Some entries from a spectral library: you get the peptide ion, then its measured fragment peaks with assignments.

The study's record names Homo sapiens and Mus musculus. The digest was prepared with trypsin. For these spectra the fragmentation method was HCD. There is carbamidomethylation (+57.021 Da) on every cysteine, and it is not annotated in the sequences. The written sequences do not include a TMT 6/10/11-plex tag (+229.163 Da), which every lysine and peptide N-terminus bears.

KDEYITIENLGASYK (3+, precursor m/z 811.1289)
136.08	6	imm Y
147.08	5	?
159.09	11	?
187.14	6	internal IT-CO
200.14	5	internal NL-CO
215.14	5	internal IT
228.13	5	internal NL
230.17	51	whole tag
244.09	5	internal EN
248.18	12	?
351.73	34	b2^2
376.28	44	y1
402.25	7	?
416.25	40	b3^2
483.79	30	?
497.78	60	b4^2
539.34	27	y2
540.33	41	?
553.83	5	?
554.33	55	b5^2
582.84	39	?
590.85	14	?
595.84	67	b6-H2O^2
604.35	7	?
604.85	100	b6^2
626.37	46	y3
647.39	10	?
652.39	19	b7-H2O^2
656.37	6	?
656.87	7	?
661.39	29	b7^2
697.41	23	y4
702.45	8	b2
725.91	64	b8^2
754.43	91	y5
760.42	5	?
768.93	6	?
778.97	20	?
779.94	5	?
782.93	38	b9^2
826.44	21	?
826.94	27	?
831.50	10	b3
839.47	7	b10^2
859.47	6	b11-NH3^2
867.51	18	y6
867.99	7	b11^2
868.50	7	?
875.97	7	?
876.47	10	?
877.49	5	?
958.01	7	?
966.57	7	a4
981.55	18	y7
994.56	17	b4
1079.64	5	?
1093.57	6	y8-NH3
1107.64	11	b5
1110.59	15	y8
1164.67	7	?
1190.68	8	b6-H2O
1208.69	11	b6
1280.69	6	?
1324.71	6	?
Est. probability: 99%

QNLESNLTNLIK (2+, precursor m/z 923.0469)
110.07	17	?
173.15	6	?
176.16	9	?
178.29	4	?
178.31	4	?
186.15	6	?
188.16	6	?
230.14	6	?
230.17	100	whole tag
248.18	13	?
287.19	5	?
315.26	13	?
330.23	13	a1
343.25	29	?
358.23	17	b1
376.28	61	y1
430.28	14	?
472.27	19	b2
473.26	5	?
473.33	5	?
487.31	17	?
489.36	19	y2
501.32	5	?
572.40	16	?
585.35	9	b3
600.39	21	?
602.44	10	y3
659.42	5	?
669.41	7	?
687.42	26	y10^2
714.40	18	b4
716.49	14	y4
729.44	13	?
735.42	7	?
758.46	11	?
776.47	7	?
801.43	6	b5
817.54	9	y5
859.53	5	?
866.51	5	?
887.47	5	a6
901.55	4	?
905.53	5	?
914.54	11	prec-NH3^2
915.03	21	?
915.48	14	b6
916.47	12	?
1029.55	6	?
1130.59	6	?
1132.68	6	?
1154.55	4	?
1216.65	4	?
1243.67	7	b9
1244.66	17	?
1261.73	7	?
1357.74	11	?
1470.82	9	y11-NH3
1488.88	6	?
1671.91	6	?
1673.90	5	?
1687.94	9	?
1688.96	11	?
1690.96	9	?
1691.96	10	?
Est. probability: 99%

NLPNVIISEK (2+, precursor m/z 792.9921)
110.07	6	?
136.08	4	?
159.09	5	?
173.15	4	?
175.12	8	?
175.16	5	?
178.30	3	?
188.16	8	?
212.10	8	internal PN
230.11	3	?
230.17	100	whole tag
248.18	11	?
273.21	5	?
301.21	4	?
311.17	16	internal PNV
316.22	14	a1
331.22	3	?
343.26	5	?
344.21	85	b1
349.24	3	?
374.21	3	?
376.28	43	y1
377.24	8	?
396.26	4	?
424.26	12	internal LPNV
429.30	38	a2
431.25	3	?
457.30	54	b2
460.23	7	?
473.33	8	?
492.27	4	?
505.32	10	y2
536.32	4	?
537.34	4	internal PNVII
563.31	4	?
564.32	11	?
592.35	34	y3
602.36	9	?
626.30	3	?
668.40	16	b4
705.44	29	y4
727.36	5	?
739.47	11	a5
750.45	3	b5-NH3
760.94	3	?
767.47	17	b5
776.40	3	?
784.48	18	prec-NH3^2
815.47	4	?
818.52	20	y5
863.52	3	b6-NH3
880.56	18	b6
917.60	5	y6
993.64	8	b7
1031.64	3	y7
1128.70	49	y8
1173.62	4	?
1209.69	3	b9
1241.77	7	y9
1355.82	5	?
1426.83	11	?
1427.83	15	?
1429.85	12	?
1430.85	12	?
Est. probability: 99%

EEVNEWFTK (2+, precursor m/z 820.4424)
110.07	19	?
120.08	4	imm F
132.05	4	?
136.07	6	?
156.28	4	?
157.60	4	?
169.60	3	?
173.15	8	?
175.12	13	?
176.16	7	?
186.15	4	?
188.16	8	?
198.33	5	?
225.12	12	?
230.06	5	?
230.14	6	?
230.17	100	whole tag
243.13	5	?
244.09	6	?
248.18	14	?
284.12	8	?
330.68	4	?
331.12	5	?
331.21	10	a1
343.25	7	?
359.21	23	b1
376.27	41	y1
460.26	13	a2
473.33	8	?
477.32	24	y2
488.25	36	b2
517.78	6	?
559.33	10	a3
587.32	9	b3
603.40	5	?
624.39	22	y3
673.37	7	a4
701.37	15	b4
714.33	5	?
759.33	10	?
802.42	9	?
803.42	10	?
810.46	8	y4
811.47	14	?
811.93	15	prec-NH3^2
830.41	27	b5
876.49	6	?
886.95	12	?
940.51	10	?
988.47	6	?
989.50	9	?
1016.49	9	b6
1017.49	16	?
1053.55	9	y6
1054.55	16	?
1163.57	6	?
1164.56	10	?
1282.66	13	?
1403.84	5	?
1468.72	8	?
1482.74	18	?
1483.75	20	?
1485.75	17	?
1486.76	19	?
Est. probability: 99%